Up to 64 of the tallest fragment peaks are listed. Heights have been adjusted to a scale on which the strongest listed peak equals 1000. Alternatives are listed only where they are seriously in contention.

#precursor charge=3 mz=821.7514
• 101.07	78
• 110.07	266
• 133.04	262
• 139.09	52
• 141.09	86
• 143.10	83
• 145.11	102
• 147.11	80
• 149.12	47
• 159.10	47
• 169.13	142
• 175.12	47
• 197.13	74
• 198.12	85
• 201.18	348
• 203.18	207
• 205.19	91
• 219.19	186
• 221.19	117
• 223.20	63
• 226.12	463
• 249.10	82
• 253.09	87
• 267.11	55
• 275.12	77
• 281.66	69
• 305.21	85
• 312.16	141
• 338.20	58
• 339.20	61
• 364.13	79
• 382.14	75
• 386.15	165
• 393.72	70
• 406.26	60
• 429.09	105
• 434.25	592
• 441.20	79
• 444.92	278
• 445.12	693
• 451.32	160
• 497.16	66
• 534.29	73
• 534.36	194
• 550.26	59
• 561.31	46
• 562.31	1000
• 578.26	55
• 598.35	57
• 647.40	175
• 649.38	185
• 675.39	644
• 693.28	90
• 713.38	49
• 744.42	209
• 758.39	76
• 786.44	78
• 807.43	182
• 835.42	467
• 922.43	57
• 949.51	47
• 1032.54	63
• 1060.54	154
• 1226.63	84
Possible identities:
#1 (itraq8)-EQIC(cam)PQIPVDEHDM(ox)K(itraq8) - confident
Chemical formula: C91[13C]14H171N27[15N]2O34S2
Precursor mass error: -2.9 ppm
Cleavages seen: 8 of 14
Source protein: 5-formyltetrahydrofolate cyclo-ligase (Mthfs, A0ABK0LXC0)
Measured neutral mass: 2462.232 Da
Annotation: 562.31 = b2, 675.39 = b3, 434.25 = b1, 835.42 = b4, 110.07 = imm. H, 133.04 = imm. C(cam), 649.38 = y3-CH4SO, 807.43 = a4, 647.40 = a3, 386.15 = int C(cam)PQ, 451.32 = y1, 1060.54 = b6, 312.16 = int PVD, 693.28 = int PVDEHD, 305.21 = tag ion, 1226.63 = y8-CH4SO, 441.20 = int PVDE, 364.13 = int DEH-H2O, 101.07 = imm. Q, 786.44 = y4-CH4SO, 382.14 = int DEH, 497.16 = int DEHD, 1032.54 = a6, 339.20 = int PQI, 406.26 = a1, 598.35 = y2, 578.26 = int PVDEH, 713.38 = y3

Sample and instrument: Species sampled: Rattus rattus. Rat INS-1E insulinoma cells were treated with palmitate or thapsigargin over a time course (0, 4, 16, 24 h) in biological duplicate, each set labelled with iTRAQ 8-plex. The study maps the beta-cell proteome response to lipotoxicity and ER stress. Conditions of this sample: material: INS-1E insulinoma cells; strain: INS-1E. Digestion enzyme: trypsin. Spectra from LTQ Orbitrap Velos, fragmentation method HCD.